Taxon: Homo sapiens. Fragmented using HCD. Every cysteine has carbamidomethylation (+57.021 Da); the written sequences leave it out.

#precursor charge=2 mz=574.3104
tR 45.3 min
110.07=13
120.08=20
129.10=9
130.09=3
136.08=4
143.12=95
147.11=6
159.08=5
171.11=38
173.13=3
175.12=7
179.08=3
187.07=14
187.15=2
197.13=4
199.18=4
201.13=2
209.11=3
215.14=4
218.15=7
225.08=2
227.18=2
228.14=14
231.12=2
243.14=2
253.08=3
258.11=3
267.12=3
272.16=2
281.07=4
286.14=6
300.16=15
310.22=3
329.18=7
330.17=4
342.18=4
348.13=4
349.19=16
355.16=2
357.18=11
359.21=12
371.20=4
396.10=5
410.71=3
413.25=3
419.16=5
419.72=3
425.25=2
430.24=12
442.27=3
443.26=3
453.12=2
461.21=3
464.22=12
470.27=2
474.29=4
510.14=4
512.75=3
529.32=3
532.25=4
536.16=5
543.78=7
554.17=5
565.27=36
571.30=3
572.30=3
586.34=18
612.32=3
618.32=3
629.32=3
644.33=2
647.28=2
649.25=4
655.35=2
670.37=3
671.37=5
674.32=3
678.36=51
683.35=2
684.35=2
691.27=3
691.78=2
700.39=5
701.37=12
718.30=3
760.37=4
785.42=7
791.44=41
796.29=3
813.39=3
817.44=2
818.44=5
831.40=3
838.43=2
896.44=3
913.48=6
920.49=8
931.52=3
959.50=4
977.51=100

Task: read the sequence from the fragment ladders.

With m/z 574.3104 and charge 2+, the precursor has a neutral mass of 1146.606 Da.

y ions: C-terminus first, starting mass water plus a proton (19.018):
y1 147.11: +128.09 = K
y2 218.15: +71.04 = A
y3 349.19: +131.04 = M
y4 464.22: +115.03 = D
y5 565.27: +101.05 = T
y6 678.36: +113.09 = L/I
y7 791.44: +113.08 = L/I
y8 920.49: +129.05 = E
y9 977.51: +57.02 = G
Subtract the last y ion from the whole peptide (MH+): 170.10 = a gap, perhaps A + V, or G + L/I

b series (read from the N-terminus; start 1.007, a proton):
b2 171.11: +170.10 = a gap, perhaps A + V, or G + L/I
b3 228.14: +57.03 = G
b4 357.18: +129.04 = E
b5 470.27: +113.09 = L/I

What the steps support is (170.10 Da)GELLTDMAK; they leave the rest open. Read L as L or I.

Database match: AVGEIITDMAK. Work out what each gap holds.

170.10 Da is AV, whose residues add up to 170.106.
Peptide mass: 1146.595 Da (calculated).

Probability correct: 99%
What each peak is:
y9: 977.51
a2: 143.12
y6: 678.36
y7: 791.44
b2: 171.11
y5: 565.27
y3: 349.19
GEI internal: 300.16
b3: 228.14
GE internal: 187.07
y4: 464.22
b4: 357.18
y1-H2O: 129.10
y8: 920.49
a4: 329.18
y2: 218.15
y1: 147.11
VGE internal: 286.14
TDMA internal: 419.16
GE-CO internal: 159.08
TDM internal: 348.13
II-CO internal: 199.18
y9-H2O: 959.50
IT internal: 215.14
ITD internal: 330.17
IT-H2O internal: 197.13
a5: 442.27
ITDM internal: 461.21
y1-NH3: 130.09
IITD internal: 443.26
b5: 470.27
EI internal: 243.14
IT-CO internal: 187.15
II internal: 227.18
y2-NH3: 201.13